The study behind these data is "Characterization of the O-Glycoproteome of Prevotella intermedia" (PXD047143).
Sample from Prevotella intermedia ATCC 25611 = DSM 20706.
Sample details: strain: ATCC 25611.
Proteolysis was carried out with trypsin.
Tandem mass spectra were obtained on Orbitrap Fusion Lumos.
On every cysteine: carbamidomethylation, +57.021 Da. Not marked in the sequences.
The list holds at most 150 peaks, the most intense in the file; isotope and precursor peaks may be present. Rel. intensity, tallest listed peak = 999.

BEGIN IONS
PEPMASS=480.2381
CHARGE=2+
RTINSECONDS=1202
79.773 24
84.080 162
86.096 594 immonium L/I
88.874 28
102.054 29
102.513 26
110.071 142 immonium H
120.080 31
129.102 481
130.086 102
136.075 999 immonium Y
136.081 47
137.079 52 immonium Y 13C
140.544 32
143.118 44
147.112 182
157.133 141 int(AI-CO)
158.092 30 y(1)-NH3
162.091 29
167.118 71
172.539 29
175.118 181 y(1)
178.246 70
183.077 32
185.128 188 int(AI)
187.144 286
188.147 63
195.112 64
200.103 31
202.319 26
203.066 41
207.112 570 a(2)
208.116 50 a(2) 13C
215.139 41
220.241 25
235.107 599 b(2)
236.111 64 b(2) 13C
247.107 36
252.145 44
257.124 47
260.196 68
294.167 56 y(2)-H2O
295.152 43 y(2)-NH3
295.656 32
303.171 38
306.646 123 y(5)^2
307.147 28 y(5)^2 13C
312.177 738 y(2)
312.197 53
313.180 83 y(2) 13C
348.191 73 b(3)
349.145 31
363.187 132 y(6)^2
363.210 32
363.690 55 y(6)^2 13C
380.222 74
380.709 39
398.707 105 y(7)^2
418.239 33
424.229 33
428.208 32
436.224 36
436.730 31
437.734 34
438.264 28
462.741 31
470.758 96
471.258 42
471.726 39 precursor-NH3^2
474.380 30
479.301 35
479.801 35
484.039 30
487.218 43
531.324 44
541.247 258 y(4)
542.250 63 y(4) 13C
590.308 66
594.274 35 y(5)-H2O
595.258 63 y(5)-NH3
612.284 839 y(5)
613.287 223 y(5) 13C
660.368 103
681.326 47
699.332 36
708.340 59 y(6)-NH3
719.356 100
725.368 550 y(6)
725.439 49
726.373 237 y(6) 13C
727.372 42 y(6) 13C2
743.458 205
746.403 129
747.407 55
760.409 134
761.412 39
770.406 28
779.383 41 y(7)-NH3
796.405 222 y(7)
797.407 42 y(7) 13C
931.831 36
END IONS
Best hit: YAIANDHR (very strong)
PTMs: none | Calculated monoisotopic mass: 958.4621 Da | Precursor error: -0.4 ppm | Cleavages seen: 6 of 7 | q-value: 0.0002 | Measured neutral mass: 958.462 Da